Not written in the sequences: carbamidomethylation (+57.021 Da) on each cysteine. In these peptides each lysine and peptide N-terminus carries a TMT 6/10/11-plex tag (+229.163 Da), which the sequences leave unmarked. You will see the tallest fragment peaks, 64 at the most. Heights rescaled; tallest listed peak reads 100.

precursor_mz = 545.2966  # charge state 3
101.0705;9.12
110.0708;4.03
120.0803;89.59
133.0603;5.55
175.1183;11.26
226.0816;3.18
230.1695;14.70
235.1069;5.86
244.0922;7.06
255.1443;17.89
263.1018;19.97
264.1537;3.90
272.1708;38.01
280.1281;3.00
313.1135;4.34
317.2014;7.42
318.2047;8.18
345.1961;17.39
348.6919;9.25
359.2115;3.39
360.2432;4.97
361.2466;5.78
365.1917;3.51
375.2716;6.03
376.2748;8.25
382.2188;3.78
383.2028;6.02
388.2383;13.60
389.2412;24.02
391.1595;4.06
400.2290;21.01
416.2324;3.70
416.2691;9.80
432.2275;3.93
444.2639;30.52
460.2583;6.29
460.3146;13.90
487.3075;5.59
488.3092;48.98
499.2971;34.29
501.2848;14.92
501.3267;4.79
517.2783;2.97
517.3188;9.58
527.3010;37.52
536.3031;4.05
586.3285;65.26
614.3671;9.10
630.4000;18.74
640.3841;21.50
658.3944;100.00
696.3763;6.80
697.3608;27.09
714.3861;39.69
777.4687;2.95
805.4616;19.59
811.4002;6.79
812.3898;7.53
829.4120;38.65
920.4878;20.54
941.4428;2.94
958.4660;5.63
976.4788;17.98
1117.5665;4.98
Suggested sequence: DVTIFDQSVQPR
Est. probability: 0.99
Other contenders: nothing close
Modifications: only the fixed ones | Calculated mass: 1632.8674 Da | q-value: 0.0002 | Organism: Felis catus | Precursor neutral mass: 1632.868 Da
Peak assignments: b4 (658.3944), imm F (120.0803), y5 (586.3285), y6 (714.3861), y7 (829.4120), y2 (272.1708), b3-H2O (527.3010), y4 (499.2971), b2 (444.2639), y6-NH3 (697.3608), b4-H2O (640.3841), y3 (400.2290), b6 (920.4878), int FD (263.1018), b5 (805.4616), a4 (630.4000), y8 (976.4788), y2-NH3 (255.1443), b1 (345.1961), cleaved tag (230.1695), y1 (175.1183), a2 (416.2691), a3 (517.3188), y6-H2O^2 (348.6919), imm Q (101.0705), y7-NH3 (812.3898), a1 (317.2014), int DQ (244.0922), y6-H2O (696.3763), y7-H2O (811.4002), y3-NH3 (383.2028), int FD-CO (235.1069), y8-H2O (958.4660), b8-H2O (1117.5665), int FDQ (391.1595), y3-H2O (382.2188), a5 (777.4687)

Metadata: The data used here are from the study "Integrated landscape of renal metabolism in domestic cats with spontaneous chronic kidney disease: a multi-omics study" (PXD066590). In terms of species, the sample is from Felis catus. Conditions of this sample: material: kidney cortex. Cleavage enzyme: trypsin. Instrument = Orbitrap Fusion Lumos.